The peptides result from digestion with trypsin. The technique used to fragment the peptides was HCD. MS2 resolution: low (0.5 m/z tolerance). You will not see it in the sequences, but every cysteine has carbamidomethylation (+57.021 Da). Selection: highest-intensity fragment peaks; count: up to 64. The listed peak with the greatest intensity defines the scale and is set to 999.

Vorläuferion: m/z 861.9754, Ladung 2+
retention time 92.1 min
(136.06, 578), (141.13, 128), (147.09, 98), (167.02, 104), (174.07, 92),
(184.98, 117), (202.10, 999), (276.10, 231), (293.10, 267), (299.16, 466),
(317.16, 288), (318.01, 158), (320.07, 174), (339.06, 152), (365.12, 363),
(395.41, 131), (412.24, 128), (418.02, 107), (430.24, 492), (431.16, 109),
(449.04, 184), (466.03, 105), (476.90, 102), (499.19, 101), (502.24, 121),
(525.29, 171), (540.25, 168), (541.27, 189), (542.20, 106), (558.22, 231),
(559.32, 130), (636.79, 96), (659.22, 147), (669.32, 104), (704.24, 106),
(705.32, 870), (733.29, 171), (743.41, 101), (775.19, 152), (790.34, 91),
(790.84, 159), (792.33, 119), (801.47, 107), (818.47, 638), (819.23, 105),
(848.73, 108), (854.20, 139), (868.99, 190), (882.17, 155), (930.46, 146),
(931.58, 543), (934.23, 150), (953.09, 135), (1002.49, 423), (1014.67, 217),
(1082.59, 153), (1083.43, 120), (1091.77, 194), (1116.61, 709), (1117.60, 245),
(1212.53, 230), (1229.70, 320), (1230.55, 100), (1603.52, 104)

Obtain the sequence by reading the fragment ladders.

Given a precursor m/z of 861.9754 and a charge of 2+, the neutral mass equals 1721.936 Da.

y series, read from the C-terminus, starting from water plus a proton (19.018):
y1 147.09: +128.07 = K/Q
y3 317.16: +170.07 = possibly A + V, or G + L/I
y4 430.24: +113.08 = L/I
y5 558.22: +127.98 = K/Q
y6 705.32: +147.10 = F
y7 818.47: +113.15 = L/I
y8 931.58: +113.11 = L/I
y9 1002.49: +70.91 = A
y10 1116.61: +114.12 = N
y11 1229.70: +113.09 = L/I
From the end of the y ladder to the whole peptide (MH+): 493.24 = an unassigned stretch

b fragments, read from the N-terminus, starting with one proton (1.007):
b2 202.10: +201.09 = possibly N + S
b3 365.12: +163.02 = Y
b? 792.33: +427.21 = an unassigned stretch

The complement of y 1229.70 lies 129.13 from b 365.12: E

Sequence with mass gaps: <201.09>YELNALLF(K/Q)L<170.07>(K/Q). Leu and Ile weigh the same, so both are written L.

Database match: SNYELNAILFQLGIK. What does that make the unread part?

Gap 201.09 -> SN (201.075)
Gap 170.07 -> GI (170.106)
Peptide mass: 1721.935 Da (calculated).

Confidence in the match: 99%
Assigned peaks:
b2	202.10
y6	705.32
y10	1116.61
y7	818.47
Y immonium	136.06
y8	931.58
y4	430.24
y3-H2O	299.16
y9	1002.49
b3	365.12
y11	1229.70
y3	317.16
y10 M+1	1117.60
y5	558.22
y5-NH3	541.27
y5-H2O	540.25
b7-NH3	775.19
y4-H2O	412.24
y9(2+)	502.24
b7	792.33
b2-NH3	184.98
y4 M+1	431.16
y7-NH3	801.47
b6-NH3	704.24
y11 M+1	1230.55
y1	147.09
a2	174.07